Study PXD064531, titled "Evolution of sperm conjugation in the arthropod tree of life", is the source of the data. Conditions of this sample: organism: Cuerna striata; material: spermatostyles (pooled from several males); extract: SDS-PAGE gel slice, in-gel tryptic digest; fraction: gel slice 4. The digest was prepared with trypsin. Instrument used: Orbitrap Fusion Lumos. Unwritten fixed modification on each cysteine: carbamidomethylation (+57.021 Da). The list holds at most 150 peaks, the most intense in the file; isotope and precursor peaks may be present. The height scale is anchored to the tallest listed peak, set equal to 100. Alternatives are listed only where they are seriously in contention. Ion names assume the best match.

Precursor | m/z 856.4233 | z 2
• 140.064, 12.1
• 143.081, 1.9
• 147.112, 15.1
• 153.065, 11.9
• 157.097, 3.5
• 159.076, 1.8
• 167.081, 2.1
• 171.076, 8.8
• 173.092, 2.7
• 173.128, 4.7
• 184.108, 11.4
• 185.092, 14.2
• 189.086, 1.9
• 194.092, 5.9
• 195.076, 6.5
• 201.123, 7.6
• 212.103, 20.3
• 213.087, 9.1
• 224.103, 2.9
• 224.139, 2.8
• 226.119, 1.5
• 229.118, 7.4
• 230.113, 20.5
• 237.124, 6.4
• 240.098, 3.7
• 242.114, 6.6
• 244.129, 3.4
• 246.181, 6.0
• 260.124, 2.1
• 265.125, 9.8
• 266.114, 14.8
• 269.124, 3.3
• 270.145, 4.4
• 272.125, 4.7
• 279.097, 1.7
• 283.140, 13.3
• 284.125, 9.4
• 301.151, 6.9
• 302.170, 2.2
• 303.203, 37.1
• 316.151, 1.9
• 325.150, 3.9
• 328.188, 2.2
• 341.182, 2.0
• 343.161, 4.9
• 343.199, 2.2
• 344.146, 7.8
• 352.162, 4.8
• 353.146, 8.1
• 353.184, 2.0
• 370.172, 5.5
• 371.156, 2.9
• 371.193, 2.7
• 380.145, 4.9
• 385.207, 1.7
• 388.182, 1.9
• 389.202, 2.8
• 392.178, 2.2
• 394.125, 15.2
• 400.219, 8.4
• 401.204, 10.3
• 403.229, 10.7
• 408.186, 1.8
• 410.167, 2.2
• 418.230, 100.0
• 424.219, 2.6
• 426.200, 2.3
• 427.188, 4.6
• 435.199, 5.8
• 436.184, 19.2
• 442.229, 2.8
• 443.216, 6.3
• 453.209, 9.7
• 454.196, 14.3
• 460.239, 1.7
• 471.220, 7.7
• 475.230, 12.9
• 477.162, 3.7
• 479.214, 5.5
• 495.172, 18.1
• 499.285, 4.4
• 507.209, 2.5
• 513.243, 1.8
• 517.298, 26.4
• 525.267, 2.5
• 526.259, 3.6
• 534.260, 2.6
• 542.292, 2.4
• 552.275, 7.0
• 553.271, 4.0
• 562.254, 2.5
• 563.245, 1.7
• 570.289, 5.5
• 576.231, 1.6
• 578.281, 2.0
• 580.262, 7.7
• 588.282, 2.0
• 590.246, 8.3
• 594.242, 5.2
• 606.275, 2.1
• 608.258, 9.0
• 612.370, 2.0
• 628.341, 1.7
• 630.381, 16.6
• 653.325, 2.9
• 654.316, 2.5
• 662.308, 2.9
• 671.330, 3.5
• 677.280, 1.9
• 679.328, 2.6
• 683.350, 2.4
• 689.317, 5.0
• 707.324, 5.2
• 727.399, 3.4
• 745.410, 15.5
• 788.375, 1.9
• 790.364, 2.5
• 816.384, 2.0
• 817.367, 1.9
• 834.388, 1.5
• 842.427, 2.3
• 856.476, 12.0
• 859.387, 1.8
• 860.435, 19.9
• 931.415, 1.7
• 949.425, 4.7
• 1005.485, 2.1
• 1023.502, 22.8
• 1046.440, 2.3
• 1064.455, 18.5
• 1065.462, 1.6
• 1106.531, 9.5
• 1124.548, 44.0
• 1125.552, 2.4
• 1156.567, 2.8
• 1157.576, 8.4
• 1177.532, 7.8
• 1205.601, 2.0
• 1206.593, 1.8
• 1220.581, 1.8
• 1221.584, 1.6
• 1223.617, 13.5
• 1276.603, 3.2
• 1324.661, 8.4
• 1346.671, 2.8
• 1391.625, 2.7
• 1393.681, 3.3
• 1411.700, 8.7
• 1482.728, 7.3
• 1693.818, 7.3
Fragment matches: 147.112: y1, 246.181: y2, 303.203: y3, 418.230: y4, 517.298: y5, 630.381: y6, 745.410: y7, 860.435: y8, 1023.502: y9, 1124.548: y10, 1223.617: y11, 1324.661: y12, 1411.700: y13, 1482.728: y14, 230.113: b2, 301.151: b3, 388.182: b4, 400.219: y4-H2O, 401.204: y4-NH3, 727.399: y7-H2O, 842.427: y8-H2O, 1005.485: y9-H2O, 1106.531: y10-H2O, 1205.601: y11-H2O, 654.316: y12-NH3^2+, 1393.681: y13-H2O, 212.103: b2-H2O, 213.087: b2-NH3, 283.140: b3-H2O, 284.125: b3-NH3, 370.172: b4-H2O, 371.156: b4-NH3, 471.220: b5-H2O, 570.289: b6-H2O, 671.330: b7-H2O, 949.425: b9-H2O, 1064.455: b10-H2O, 1177.532: b11-H2O, 1276.603: b12-H2O, 1391.625: b13-H2O, 157.097: internal GV, 159.076: internal AS, 171.076: internal ST-H2O, 173.092: internal TA, 173.128: internal TV-CO, 189.086: internal ST, 201.123: internal TV, 229.118: internal DL, 242.114: internal TAS-H2O, 260.124: internal TAS, 272.125: internal VN[+0.9840]G, 279.097: internal YD, 302.170: internal TVT, 328.188: internal DLV, 344.146: internal DDL, 371.193: internal VN[+0.9840]GV, 380.145: internal TYD, 385.207: internal LVN[+0.9840]G, 389.202: internal STVT, 394.125: internal YDD, 443.216: internal DDLV, 479.214: internal VTYD, 495.172: internal TYDD, 507.209: internal YDDL, 1065.462: b10-H2O iso1, 1125.552: y10 iso1
Best candidate: QTASTVTYDDLVN[+0.9840]GVK
Estimated confidence: 0.99
Monoisotopic mass: 1710.8312 Da | Error: +0.5 ppm | Bonds covered: 14 of 15 | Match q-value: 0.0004 | Measured neutral mass: 1710.832 Da | Order not fixed by the main ion series: Q1-T2